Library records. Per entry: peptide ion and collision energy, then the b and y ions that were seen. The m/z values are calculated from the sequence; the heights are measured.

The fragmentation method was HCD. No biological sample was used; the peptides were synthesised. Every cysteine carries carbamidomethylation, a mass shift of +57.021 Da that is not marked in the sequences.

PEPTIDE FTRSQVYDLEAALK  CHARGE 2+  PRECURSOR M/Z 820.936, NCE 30
147.113 81 y1
249.123 2 b2
260.197 80 y2
331.234 46 y3
402.271 57 y4
405.224 9 b3
492.257 5 b4
499.241 35 b8++
531.314 14 y5
555.783 36 b9++
620.304 98 b10++
620.315 98 b5
644.398 40 y6
655.822 70 b11++
691.341 29 b12++
696.878 2 y12++
719.383 25 b6
747.402 3 y13++
747.883 3 b13++
759.425 11 y7
882.447 21 b7
922.488 14 y8
997.474 100 b8
1021.556 7 y9
1110.558 24 b9
1236.647 11 y11
1239.600 55 b10
1310.638 37 b11
1381.675 94 b12
1494.759 47 b13

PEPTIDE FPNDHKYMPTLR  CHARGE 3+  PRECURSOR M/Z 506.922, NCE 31
175.119 14 y1
243.655 18 y4++
245.128 7 b2
288.203 3 y2
309.176 1 y5++
359.171 1 b3
370.180 6 b6++
389.251 8 y3
451.711 10 b7++
454.755 7 y7++
474.198 7 b4
486.303 100 y4
517.232 9 b8++
523.284 35 y8++
580.798 6 y9++
611.257 4 b5
617.344 33 y5
637.819 31 y10++
686.346 85 y11++
739.352 3 b6
780.407 47 y6
902.416 1 b7
908.502 12 y7
1033.456 1 b8
1045.561 2 y8
1160.588 1 y9

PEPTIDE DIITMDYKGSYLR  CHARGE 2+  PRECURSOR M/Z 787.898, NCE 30
175.119 17 y1
229.118 96 b2
288.203 5 y2
342.202 36 b3
362.211 2 y6++
443.250 30 b4
443.743 7 y7++
451.266 5 y3
501.256 10 y8++
538.298 6 y4
566.776 26 y9++
574.291 2 b5
595.320 60 y5
617.300 87 y10++
673.842 78 y11++
689.317 6 b6
723.415 35 y6
730.384 10 y12++
852.381 1 b7
886.478 54 y7
1001.505 66 y8
1037.497 2 b9
1132.546 55 y9
1233.593 100 y10
1346.677 24 y11